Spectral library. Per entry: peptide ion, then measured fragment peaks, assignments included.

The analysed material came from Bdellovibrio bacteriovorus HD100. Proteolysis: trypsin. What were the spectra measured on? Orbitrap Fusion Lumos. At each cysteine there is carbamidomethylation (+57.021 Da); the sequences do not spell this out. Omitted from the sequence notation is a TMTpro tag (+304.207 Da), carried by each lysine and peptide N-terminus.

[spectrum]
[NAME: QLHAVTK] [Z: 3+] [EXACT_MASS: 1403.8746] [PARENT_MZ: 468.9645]
110.071/0.56 (H immonium)
201.123/0.02 (internal VT)
207.643/0.02
209.103/0.04 (internal HA)
221.640/0.02
226.812/0.03
226.828/0.09
230.170/0.06
248.194/0.04
278.661/0.03
305.214/0.30 (tag ion)
328.214/0.59
342.211/0.67 (b3^2+)
363.731/0.06
364.252/0.05
377.730/0.24 (b4^2+)
405.278/0.06 (a1)
413.267/0.04
433.273/0.54 (b1)
440.283/0.08
441.286/1.00
447.928/0.06
451.321/0.20 (y1)
518.363/0.13 (a2)
530.836/0.01
534.356/0.02 (y2-H2O)
545.355/0.04
546.357/0.76 (b2)
551.365/0.03
552.367/0.40 (y2)
562.343/0.01
622.871/0.02
623.880/0.03
624.381/0.05
651.435/0.19 (y3)
655.418/0.02 (a3)
683.418/0.07 (b3)
721.479/0.02
722.473/0.20 (y4)
738.338/0.02
754.453/0.03 (b4)
777.500/0.03
780.514/0.02
782.525/0.03
853.523/0.02 (b5)
859.532/0.02 (y5)
1082.613/0.03
1086.599/0.02
1092.635/0.02
1096.637/0.02
Match confidence: near certain, 99%

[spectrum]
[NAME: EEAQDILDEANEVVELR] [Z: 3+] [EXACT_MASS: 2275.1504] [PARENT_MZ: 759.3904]
159.092/0.25
175.119/0.12 (y1)
201.123/0.05
217.082/0.07
226.822/0.90
227.066/0.06
244.093/0.15 (internal QD)
288.203/0.20 (y2)
305.214/0.06 (tag ion)
315.130/0.07 (internal AQD)
316.689/0.05
317.673/0.08
342.201/0.05 (internal DIL)
345.140/0.11
366.732/0.06
416.267/0.09
417.247/0.13 (y3)
434.257/0.09 (b1)
439.215/0.21
450.277/0.05
450.778/0.06
451.321/0.22
459.783/0.08
495.754/0.07
516.314/0.10 (y4)
539.314/0.05
563.299/0.38 (b2)
564.407/0.07
597.321/0.11
615.380/0.17 (y5)
619.374/0.11
621.426/0.07
632.369/0.06
634.336/0.35 (b3)
644.874/0.12
710.406/0.07
731.455/0.07
732.455/0.17
736.452/0.09
744.427/0.07 (y6)
745.449/0.10
762.396/0.16 (b4)
807.491/0.14
809.417/0.09
830.525/0.05
831.526/0.20
858.470/0.20 (y7)
877.422/1.00 (b5)
878.524/0.05
918.556/0.07
929.508/0.13 (y8)
930.510/0.14 (y8 isotope)
965.473/0.06
983.496/0.23
990.504/0.23 (b6)
1041.540/0.05
1058.545/0.16 (y9)
1118.567/0.05
1145.568/0.05
1146.565/0.17
1162.577/0.08
1173.575/0.40 (y10)
1286.662/0.15 (y11)
1287.661/0.15 (y11 isotope)
Match confidence: near certain, 99%

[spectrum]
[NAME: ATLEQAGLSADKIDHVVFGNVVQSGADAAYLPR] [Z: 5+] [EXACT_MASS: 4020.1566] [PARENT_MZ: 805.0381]
169.133/0.06
183.149/0.09
197.128/0.04
226.814/0.17
226.831/0.14
228.134/0.05
244.093/0.04 (internal GAD)
255.145/0.05 (y2-NH3)
272.172/0.11 (y2)
302.194/0.06
325.187/0.30
336.704/0.07
350.702/0.06
358.712/0.03
359.214/0.19
376.251/0.04 (b1)
385.255/0.04 (y3)
396.260/0.03
407.740/0.13
418.299/0.05
423.235/0.04
424.255/0.11
441.772/0.09
451.321/0.07
459.766/0.05
477.300/0.05 (b2)
488.275/0.04
522.357/0.06
532.342/0.08
533.254/0.10
548.318/0.15 (y4)
565.781/0.07 (y11-H2O^2+)
590.385/0.10 (b3)
602.375/0.03
603.379/0.15
619.355/0.12 (y5)
675.908/0.04
690.393/0.22 (y6)
716.415/0.14
717.421/1.00
720.402/0.21 (b15^3+)
753.426/0.19 (b16^3+)
786.447/0.21 (b17^3+)
835.805/0.17
855.366/0.12
883.157/0.11
892.492/0.49 (b20^3+)
892.826/0.92 (b20^3+ isotope)
916.518/0.13
925.516/0.33 (b21^3+)
927.557/0.39
933.477/0.18 (y9)
958.871/0.17
1011.572/0.05 (b14^2+)
1012.073/0.09 (b14^2+ isotope)
1020.509/0.24 (y10)
1065.502/0.73
1130.561/0.04 (y11-H2O)
1131.545/0.10 (y11-NH3)
1148.567/0.20 (y11)
1164.570/0.14
1292.631/0.08
1488.750/0.89
2981.267/0.08
Match confidence: near certain, 99%